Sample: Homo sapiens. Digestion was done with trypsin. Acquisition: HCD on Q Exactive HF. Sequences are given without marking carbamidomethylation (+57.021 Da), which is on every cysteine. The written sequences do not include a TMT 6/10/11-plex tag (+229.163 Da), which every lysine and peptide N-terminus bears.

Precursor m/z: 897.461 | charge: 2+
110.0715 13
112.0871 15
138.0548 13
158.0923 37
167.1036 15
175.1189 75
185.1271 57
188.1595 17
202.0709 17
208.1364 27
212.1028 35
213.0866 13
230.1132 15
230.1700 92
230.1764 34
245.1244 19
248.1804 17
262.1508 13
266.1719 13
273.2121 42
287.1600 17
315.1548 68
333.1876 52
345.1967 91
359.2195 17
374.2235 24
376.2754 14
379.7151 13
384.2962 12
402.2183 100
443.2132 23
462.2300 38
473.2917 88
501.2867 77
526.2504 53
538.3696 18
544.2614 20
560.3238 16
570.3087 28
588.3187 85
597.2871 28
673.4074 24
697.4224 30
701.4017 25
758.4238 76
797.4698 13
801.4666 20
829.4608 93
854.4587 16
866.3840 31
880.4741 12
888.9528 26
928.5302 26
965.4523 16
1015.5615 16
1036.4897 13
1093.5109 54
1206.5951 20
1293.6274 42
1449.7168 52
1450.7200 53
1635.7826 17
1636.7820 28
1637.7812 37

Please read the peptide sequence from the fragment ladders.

The precursor has m/z 897.461 and charge 2+, which gives a neutral mass of 1792.907 Da.

From the C-terminus, the y series, with water plus one proton (19.018) as its origin:
y1 175.1189: +156.1011 = R
y2 262.1508: +87.0319 = S
y3 333.1876: +71.0368 = A
y4 462.2300: +129.0424 = E
y? 866.3840: +404.1540 = unidentified residues
y? 965.4523: +99.0683 = V
y? 1036.4897: +71.0374 = A
y? 1093.5109: +57.0212 = G
y? 1206.5951: +113.0842 = L/I
y? 1293.6274: +87.0323 = S
y? 1449.7168: +156.0894 = a gap (could be R, or G + V, in either order)
Step from the last y ion to MH+: 344.20 = D with the terminal +229.16

Series: b; read from: N-terminus; start: a proton (1.007):
b1 345.1967: +344.1894 = D with the terminal +229.16
b2 402.2183: +57.0216 = G
b3 501.2867: +99.0684 = V
b4 588.3187: +87.0320 = S
b5 701.4017: +113.0830 = L/I
b6 758.4238: +57.0221 = G
b7 829.4608: +71.0370 = A
b8 928.5302: +99.0694 = V
b9 1015.5615: +87.0313 = S

From b 1015.5615, y 462.2300 and the neutral mass: 317.13 = a gap (could be M + W, in either order)

From these steps alone: DGVSLGAVS{317.13}EASR. Mass does not tell L from I, so L stands for either.

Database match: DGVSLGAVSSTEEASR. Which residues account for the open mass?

STE accounts for the 317.13 gap (calc. 317.122).
The whole peptide comes to 1792.901 Da, against 1792.907 measured.

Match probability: 99%
Ion assignments: [(175.1189, "y_1"), (262.1508, "y_2"), (333.1876, "y_3"), (462.2300, "y_4"), (866.3840, "y_8"), (965.4523, "y_9"), (1036.4897, "y_10"), (1093.5109, "y_11"), (1206.5951, "y_12"), (1293.6274, "y_13"), (1449.7168, "y_15"), (345.1967, "b_1"), (402.2183, "b_2"), (501.2867, "b_3"), (588.3187, "b_4"), (701.4017, "b_5"), (758.4238, "b_6"), (829.4608, "b_7"), (928.5302, "b_8"), (1015.5615, "b_9"), (158.0923, "y_1-NH3"), (245.1244, "y_2-NH3"), (570.3087, "b_4-H2O"), (374.2235, "a_2"), (473.2917, "a_3"), (560.3238, "a_4"), (673.4074, "a_5"), (801.4666, "a_7"), (112.0871, "R-NH3 immonium"), (230.1700, "intact tag"), (1450.7200, "y_15 isotope")]